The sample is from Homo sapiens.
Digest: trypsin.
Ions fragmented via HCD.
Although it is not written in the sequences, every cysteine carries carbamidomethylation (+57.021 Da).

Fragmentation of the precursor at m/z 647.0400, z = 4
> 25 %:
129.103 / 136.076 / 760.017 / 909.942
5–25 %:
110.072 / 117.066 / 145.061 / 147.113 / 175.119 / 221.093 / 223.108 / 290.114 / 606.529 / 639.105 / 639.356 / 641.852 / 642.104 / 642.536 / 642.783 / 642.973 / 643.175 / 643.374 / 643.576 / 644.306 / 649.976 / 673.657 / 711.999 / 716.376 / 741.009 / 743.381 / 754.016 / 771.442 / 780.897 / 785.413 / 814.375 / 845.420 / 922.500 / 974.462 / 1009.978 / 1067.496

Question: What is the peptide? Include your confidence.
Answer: GSYGSDAEEEEYRQQLSEHSKR, 0.90

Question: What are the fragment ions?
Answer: 175.119 -> y1, 743.381 -> y6, 716.376 -> y11^2, 780.897 -> y12^2, 845.420 -> y13^2, 909.942 -> y14^2, 974.462 -> y15^2, 649.976 -> y15^3, 1009.978 -> y16^2, 673.657 -> y16^3, 1067.496 -> y17^2, 711.999 -> y17^3, 741.009 -> y18^3, 760.017 -> y19^3, 814.375 -> y20^3, 145.061 -> b2, 290.114 -> b3-H2O, 117.066 -> a2, 642.536 -> precursor-H2O^4, 642.783 -> precursor-NH3^4, 221.093 -> internal-YG, 110.072 -> imm(H), 136.076 -> imm(Y)

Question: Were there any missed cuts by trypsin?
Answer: No cut occurred after R13 and K21, so the count is 2.